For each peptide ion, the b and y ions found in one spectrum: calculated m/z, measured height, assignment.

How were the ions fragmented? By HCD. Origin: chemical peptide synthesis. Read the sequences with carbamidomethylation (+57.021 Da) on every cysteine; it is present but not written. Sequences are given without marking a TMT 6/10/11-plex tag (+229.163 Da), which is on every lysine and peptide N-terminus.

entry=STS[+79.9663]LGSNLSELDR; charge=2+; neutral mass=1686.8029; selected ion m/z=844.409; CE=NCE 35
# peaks
peak 175.119 10000 y1
peak 317.202 2900 b1
peak 403.230 1899 y3
peak 418.250 1400 b2
peak 990.485 1200 y9
peak 1103.569 900 y10
peak 619.305 800 y5
peak 290.146 700 y2
peak 732.389 500 y6
peak 846.432 400 y7
peak 933.464 400 y8
peak 532.273 300 y4
peak 755.354 200 b5
peak 956.429 200 b7

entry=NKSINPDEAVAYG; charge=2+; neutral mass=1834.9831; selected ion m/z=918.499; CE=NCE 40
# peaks
peak 614.359 10000 b7(2+)
peak 678.880 7300 b8(2+)
peak 714.398 2700 b9(2+)
peak 1015.630 1500 b5
peak 788.503 800 b3
peak 239.103 600 y2
peak 556.845 600 b6(2+)
peak 701.471 500 b2
peak 901.587 500 b4
peak 344.213 400 b1
peak 1227.710 300 b7
peak 763.933 200 b10(2+)
peak 1356.752 200 b8
peak 1427.789 100 b9

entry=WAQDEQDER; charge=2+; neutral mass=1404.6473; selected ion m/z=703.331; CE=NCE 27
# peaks
peak 304.162 10000 y2
peak 1102.500 5200 b7
peak 730.372 2900 b4
peak 676.290 2600 y5
peak 175.119 1500 y1
peak 416.250 1000 b1
peak 859.415 800 b5
peak 990.412 800 y8
peak 615.345 700 b3
peak 487.287 600 b2
peak 1231.543 600 b8
peak 547.247 500 y4
peak 791.317 200 y6
peak 919.375 200 y7
peak 987.473 200 b6

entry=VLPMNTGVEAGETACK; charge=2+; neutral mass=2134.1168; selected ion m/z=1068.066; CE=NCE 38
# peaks
peak 329.239 10000 b1
peak 442.323 6802 b2
peak 376.276 3101 y1
peak 536.306 2100 y2
peak 894.455 1801 y6
peak 708.391 1700 y4
peak 965.492 1500 y7
peak 607.344 1300 y3
peak 1094.535 1300 y8
peak 784.459 600 b5
peak 942.528 600 b7
peak 670.416 500 b4
peak 837.434 500 y5
peak 1250.625 500 y10
peak 1693.809 500 y14
peak 539.375 400 b3
peak 1041.596 400 b8
peak 1170.639 400 b9
peak 1351.672 400 y11
peak 885.507 300 b6

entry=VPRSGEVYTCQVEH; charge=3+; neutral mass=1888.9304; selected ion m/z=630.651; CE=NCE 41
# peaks
peak 156.077 10000 y1
peak 559.314 2900 b8(2+)
peak 609.838 2500 b9(2+)
peak 329.239 2400 b1
peak 477.782 2300 b7(2+)
peak 753.882 2200 b11(2+)
peak 689.853 2100 b10(2+)
peak 428.248 2000 b6(2+)
peak 285.119 1300 y2
peak 855.489 700 b6
peak 1117.620 500 b8
peak 954.557 400 b7
peak 291.700 300 b3(2+)
peak 384.188 300 y3
peak 803.416 200 b12(2+)
peak 1218.668 200 b9
peak 1378.699 200 b10
peak 512.246 100 y4

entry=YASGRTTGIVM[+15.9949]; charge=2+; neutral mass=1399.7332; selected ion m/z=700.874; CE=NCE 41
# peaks
peak 512.275 10000 b8(2+)
peak 568.817 9707 b9(2+)
peak 393.234 7793 b1
peak 166.053 6177 y1
peak 618.351 5146 b10(2+)
peak 464.271 4558 b2
peak 382.716 3235 b5(2+)
peak 551.303 2942 b3
peak 608.324 2942 b4
peak 265.122 2793 y2
peak 1136.626 2793 b9
peak 433.240 1323 b6(2+)
peak 1008.514 883 y10
peak 1023.542 883 b8
peak 483.764 735 b7(2+)

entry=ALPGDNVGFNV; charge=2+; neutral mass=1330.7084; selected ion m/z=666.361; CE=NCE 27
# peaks
peak 797.435 10000 b6
peak 232.129 8999 y2
peak 953.525 8701 b8
peak 896.504 7798 b7
peak 414.291 7402 b2
peak 1100.594 5601 b9
peak 683.393 3101 b5
peak 379.198 1400 y3
peak 436.219 1100 y4
peak 301.207 800 b1
peak 918.432 800 y9
peak 535.287 600 y5
peak 649.330 600 y6
peak 568.366 400 b4
peak 1214.637 300 b10
peak 118.086 200 y1

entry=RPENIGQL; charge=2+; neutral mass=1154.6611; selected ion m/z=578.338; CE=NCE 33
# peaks
peak 512.790 10000 b7(2+)
peak 448.761 2600 b6(2+)
peak 363.708 1700 b4(2+)
peak 896.515 1600 b6
peak 386.271 1400 b1
peak 420.250 1000 b5(2+)
peak 726.410 800 b4
peak 839.494 800 b5
peak 612.367 600 b3
peak 1024.574 600 b7
peak 132.102 500 y1
peak 260.160 500 y2
peak 317.182 400 y3
peak 770.404 400 y7
peak 544.309 200 y5

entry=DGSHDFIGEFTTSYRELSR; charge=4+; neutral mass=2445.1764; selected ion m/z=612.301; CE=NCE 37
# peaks
peak 371.172 10000 b5(2+)
peak 723.355 5200 y12(2+)
peak 444.706 2100 b6(2+)
peak 779.897 2000 y13(2+)
peak 313.658 1801 b4(2+)
peak 489.251 1600 b3
peak 853.431 1300 y14(2+)
peak 630.323 1200 y10(2+)
peak 910.944 700 y15(2+)
peak 175.119 600 y1
peak 741.336 600 b5
peak 694.844 500 y11(2+)
peak 375.235 300 y3
peak 345.197 200 b1
peak 402.219 200 b2
peak 501.248 200 b7(2+)
peak 504.278 200 y4
peak 506.265 200 y8(2+)
peak 556.788 200 y9(2+)
peak 594.280 200 b9(2+)
peak 626.310 200 b4
peak 701.336 200 y18(3+)
peak 529.759 100 b8(2+)
peak 888.405 100 b6

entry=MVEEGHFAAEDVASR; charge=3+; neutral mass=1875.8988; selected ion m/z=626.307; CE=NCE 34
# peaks
peak 775.386 10000 b5
peak 456.726 8701 b6(2+)
peak 818.400 7500 y8
peak 965.469 5400 y9
peak 747.363 4700 y7
peak 432.257 3101 y4
peak 530.260 2300 b7(2+)
peak 718.364 2300 b4
peak 565.779 2000 b8(2+)
peak 547.283 1700 y5
peak 589.322 1600 b3
peak 676.326 1600 y6
peak 723.332 1200 b11(2+)
peak 175.119 1000 y1
peak 912.445 900 b6
peak 361.211 700 b1
peak 460.279 600 b2
peak 551.767 600 y10(2+)
peak 333.188 500 y3
peak 601.297 400 b9(2+)
peak 665.819 300 b10(2+)
peak 580.278 200 y11(2+)
peak 758.855 200 y14(2+)
peak 262.151 100 y2

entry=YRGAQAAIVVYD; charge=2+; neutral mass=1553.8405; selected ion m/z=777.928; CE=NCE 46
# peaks
peak 947.526 10000 b7
peak 474.267 9600 b7(2+)
peak 438.748 7202 b6(2+)
peak 876.489 5000 b6
peak 1060.610 2400 b8
peak 805.452 2300 b5
peak 530.809 1700 b8(2+)
peak 297.108 1600 y2
peak 677.393 1200 b4
peak 549.335 1100 b2
peak 393.234 900 b1
peak 606.356 700 b3

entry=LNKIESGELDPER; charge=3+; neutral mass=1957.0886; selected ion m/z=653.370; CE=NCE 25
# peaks
peak 401.214 10000 y3
peak 779.448 6699 b10(2+)
peak 175.119 800 y1
peak 528.845 700 b5(2+)
peak 665.393 400 b8(2+)
peak 892.496 300 b12(2+)
peak 407.781 200 b3(2+)
peak 464.323 200 b4(2+)
peak 572.361 200 b6(2+)
peak 343.254 100 b1
peak 629.325 100 y5
peak 721.935 100 b9(2+)